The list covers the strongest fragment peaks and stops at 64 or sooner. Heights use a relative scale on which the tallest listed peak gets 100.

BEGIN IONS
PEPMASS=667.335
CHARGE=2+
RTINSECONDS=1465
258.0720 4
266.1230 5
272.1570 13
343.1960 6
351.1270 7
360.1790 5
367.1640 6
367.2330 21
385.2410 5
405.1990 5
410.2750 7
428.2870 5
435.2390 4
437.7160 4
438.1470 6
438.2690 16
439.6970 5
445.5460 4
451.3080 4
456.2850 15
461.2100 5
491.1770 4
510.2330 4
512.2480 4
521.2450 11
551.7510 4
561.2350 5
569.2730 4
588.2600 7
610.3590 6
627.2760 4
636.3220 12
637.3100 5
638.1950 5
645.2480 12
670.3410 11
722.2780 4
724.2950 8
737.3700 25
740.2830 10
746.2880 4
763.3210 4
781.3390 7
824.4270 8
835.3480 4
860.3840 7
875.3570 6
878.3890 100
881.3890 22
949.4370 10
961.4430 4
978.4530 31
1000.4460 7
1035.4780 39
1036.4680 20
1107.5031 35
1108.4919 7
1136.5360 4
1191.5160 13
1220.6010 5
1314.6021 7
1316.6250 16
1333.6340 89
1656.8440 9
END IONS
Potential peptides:
- LLASAPGPDYN(deam)SK 0.90
Theoretical neutral mass: 1332.6561 Da | Matched intensity: 37% | Bonds covered: 9 of 12 | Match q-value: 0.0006 | Protein: Iron complex outermembrane recepter protein (SAMN05444388_10522, A0A1M5NIL7) | Location: 504-516 | Species: Flavobacterium johnsoniae
Ions assigned: 512.2480 (y4) | 627.2760 (y5) | 781.3390 (y7) | 878.3890 (y8) | 439.6970 (y8²⁺) | 949.4370 (y9) | 1036.4680 (y10) | 1107.5031 (y11) | 1220.6010 (y12) | 385.2410 (b4) | 456.2850 (b5) | 610.3590 (b7) | 763.3210 (y7-H2O) | 860.3840 (y8-H2O) | 367.2330 (b4-H2O) | 438.2690 (b5-H2O) | 428.2870 (a5) | 367.1640 (int PGPD) | 491.1770 (int PDYN(deam))

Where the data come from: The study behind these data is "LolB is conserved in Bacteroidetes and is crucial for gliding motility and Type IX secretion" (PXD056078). The analysed material came from Flavobacterium johnsoniae. Cleavage enzyme: trypsin. Instrument = timsTOF Pro.